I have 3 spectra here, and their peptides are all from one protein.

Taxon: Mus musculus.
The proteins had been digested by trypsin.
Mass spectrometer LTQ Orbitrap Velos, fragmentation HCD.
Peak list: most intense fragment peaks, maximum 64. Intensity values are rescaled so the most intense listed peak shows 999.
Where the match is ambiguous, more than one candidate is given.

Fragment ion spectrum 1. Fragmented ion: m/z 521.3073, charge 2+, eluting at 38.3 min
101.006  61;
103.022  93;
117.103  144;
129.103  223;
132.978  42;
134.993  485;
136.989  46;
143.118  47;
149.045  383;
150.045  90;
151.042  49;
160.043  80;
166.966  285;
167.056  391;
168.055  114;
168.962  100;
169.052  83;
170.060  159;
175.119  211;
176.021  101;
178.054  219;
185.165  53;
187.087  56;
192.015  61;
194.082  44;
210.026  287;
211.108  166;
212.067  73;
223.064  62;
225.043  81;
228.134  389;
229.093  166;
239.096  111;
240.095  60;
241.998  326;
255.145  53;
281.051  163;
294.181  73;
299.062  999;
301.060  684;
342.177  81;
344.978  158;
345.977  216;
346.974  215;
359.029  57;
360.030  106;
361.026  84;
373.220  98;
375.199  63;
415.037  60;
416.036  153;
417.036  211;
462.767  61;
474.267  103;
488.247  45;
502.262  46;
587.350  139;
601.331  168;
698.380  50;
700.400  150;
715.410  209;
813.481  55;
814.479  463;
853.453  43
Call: VQVQLVAER - firm
Annotated peaks: y_1 (175.12); b_2-NH3 (211.11); b_2 (228.13); y_5++ (294.18); y_3 (375.20); y_8-H2O++ (462.77); y_4 (474.27); y_5 (587.35); y_6-NH3 (698.38); y_6 (715.41); y_7 (814.48)

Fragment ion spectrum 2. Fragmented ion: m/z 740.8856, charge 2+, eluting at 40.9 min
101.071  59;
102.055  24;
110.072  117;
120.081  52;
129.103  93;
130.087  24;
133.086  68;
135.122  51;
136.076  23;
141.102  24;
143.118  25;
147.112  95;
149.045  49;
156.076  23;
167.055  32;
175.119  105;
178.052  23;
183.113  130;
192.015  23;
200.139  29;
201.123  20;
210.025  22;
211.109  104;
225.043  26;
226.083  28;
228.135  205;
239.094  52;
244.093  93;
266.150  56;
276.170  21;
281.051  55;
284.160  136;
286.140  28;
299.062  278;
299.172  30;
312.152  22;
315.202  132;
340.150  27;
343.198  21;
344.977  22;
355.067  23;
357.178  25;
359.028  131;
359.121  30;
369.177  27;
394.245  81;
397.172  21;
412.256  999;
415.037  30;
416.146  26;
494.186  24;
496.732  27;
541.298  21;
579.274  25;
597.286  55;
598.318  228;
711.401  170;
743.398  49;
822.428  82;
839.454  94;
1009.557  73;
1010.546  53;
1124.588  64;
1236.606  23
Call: LNEDGLQLGEPPAK - firm
Annotated peaks: immonium Q (101.07); immonium E (102.06); y_1-H2O (129.10); y_1-NH3 (130.09); y_1 (147.11); a_2 (200.14); y_2-NH3 (201.12); b_2-NH3 (211.11); int. NE-H2O (226.08); b_2 (228.14); int. NE (244.09); int. PPA (266.15); int. DGL (286.14); int. GLQ (299.17); y_3 (315.20); b_3-NH3 (340.15); b_3 (357.18); int. NED (359.12); y_4-H2O (394.25); y_4 (412.26); y_5 (541.30); y_6 (598.32); y_7 (711.40); y_8-NH3 (822.43); y_8 (839.45); y_10 (1009.56); y_11 (1124.59); y_12-NH3 (1236.61)

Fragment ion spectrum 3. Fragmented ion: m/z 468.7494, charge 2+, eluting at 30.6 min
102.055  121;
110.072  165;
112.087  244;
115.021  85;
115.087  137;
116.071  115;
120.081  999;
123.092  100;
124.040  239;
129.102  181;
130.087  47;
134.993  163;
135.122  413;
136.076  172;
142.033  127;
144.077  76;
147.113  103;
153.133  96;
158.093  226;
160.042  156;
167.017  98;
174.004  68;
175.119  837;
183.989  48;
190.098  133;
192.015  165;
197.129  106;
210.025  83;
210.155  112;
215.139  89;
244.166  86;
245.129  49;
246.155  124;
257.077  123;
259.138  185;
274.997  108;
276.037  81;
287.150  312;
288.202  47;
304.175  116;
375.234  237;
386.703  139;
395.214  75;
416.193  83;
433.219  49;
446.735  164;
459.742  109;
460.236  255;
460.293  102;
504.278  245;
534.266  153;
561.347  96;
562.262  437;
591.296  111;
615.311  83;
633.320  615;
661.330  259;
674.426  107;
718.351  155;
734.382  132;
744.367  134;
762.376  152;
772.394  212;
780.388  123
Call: FREEVTR - firm
Annotated peaks: immonium E (102.06); immonium R-NH3 (112.09); immonium F (120.08); y_1-NH3 (158.09); y_1 (175.12); y_2-NH3 (259.14); b_2-NH3 (287.15); b_2 (304.18); y_3 (375.23); y_6-NH3++ (386.70); y_6++ (395.21); b_3-NH3 (416.19); b_3 (433.22); precursor-H2O++ (459.74); precursor-NH3++ (460.24); y_4 (504.28); a_4 (534.27); b_4 (562.26); y_5-H2O (615.31); y_5 (633.32); b_5 (661.33); a_6 (734.38); b_6-H2O (744.37); b_6 (762.38); y_6-NH3 (772.39)

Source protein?
Kinesin-like protein KIF20B (Kif20b, Q80WE4).